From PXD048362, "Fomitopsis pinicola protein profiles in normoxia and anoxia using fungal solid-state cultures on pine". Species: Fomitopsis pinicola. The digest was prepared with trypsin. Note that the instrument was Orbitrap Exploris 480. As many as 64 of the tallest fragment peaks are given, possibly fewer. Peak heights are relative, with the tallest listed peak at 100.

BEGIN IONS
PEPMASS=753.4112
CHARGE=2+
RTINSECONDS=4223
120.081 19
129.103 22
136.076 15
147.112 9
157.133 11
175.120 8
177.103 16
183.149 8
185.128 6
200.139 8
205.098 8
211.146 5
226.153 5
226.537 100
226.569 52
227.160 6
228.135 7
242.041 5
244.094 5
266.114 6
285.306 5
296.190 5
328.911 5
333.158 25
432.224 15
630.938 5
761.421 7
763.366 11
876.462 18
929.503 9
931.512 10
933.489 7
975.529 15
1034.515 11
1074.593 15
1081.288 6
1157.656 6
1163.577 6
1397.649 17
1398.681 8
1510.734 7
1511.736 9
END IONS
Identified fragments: 147.112 -> y(1), 763.366 -> y(7), 876.462 -> y(8), 975.529 -> y(9), 1074.593 -> y(10), 205.098 -> b(2), 333.158 -> b(3), 432.224 -> b(4), 129.103 -> y(1)-H2O, 177.103 -> a(2), 120.081 -> F immonium
Call: GFQVVVLC[Carbamidomethyl]GASLQK, probability 99%
Mods: carbamidomethylation on C8
Precursor mass error: +0.4 ppm
Intensity explained: 32%
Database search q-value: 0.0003
Measured neutral mass: 1504.808 Da
Stretches of unproven order: G1-F2, C8-Q13